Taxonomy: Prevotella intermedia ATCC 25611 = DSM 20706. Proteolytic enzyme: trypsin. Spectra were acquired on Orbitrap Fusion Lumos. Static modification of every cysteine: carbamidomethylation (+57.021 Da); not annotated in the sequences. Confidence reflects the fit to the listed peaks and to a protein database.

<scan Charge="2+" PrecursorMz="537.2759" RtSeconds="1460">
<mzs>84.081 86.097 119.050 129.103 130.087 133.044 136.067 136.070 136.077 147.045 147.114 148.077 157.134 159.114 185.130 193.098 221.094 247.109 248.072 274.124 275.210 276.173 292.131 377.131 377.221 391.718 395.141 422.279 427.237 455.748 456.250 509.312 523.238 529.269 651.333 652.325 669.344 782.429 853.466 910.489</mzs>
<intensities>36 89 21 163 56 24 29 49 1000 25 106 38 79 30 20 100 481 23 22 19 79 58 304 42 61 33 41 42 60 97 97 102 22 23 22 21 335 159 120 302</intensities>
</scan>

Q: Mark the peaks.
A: {"y1": 147.114, "y2": 275.210, "y3": 422.279, "y4": 509.312, "y5": 669.344, "y6": 782.429, "y6^2": 391.718, "y7": 853.466, "y7^2": 427.237, "y8": 910.489, "y8^2": 455.748, "b2": 221.094, "b3": 292.131, "y1-18": 129.103, "y1-17": 130.087, "y5-18": 651.333, "b3-18": 274.124, "a2": 193.098, "AI-28 internal": 157.134, "AI internal": 185.130, "CS internal": 248.072, "FK internal": 276.173, "CSF-18 internal": 377.131, "CSF internal": 395.141, "CSFK internal": 523.238, "immonium K-17": 84.081, "immonium L/I": 86.097, "immonium C(cam)": 133.044, "immonium Y": 136.077, "y8^2+i": 456.250}

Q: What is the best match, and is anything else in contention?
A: YGAICSFKK
Est. probability: 0.99

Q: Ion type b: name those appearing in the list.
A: b2 and b3.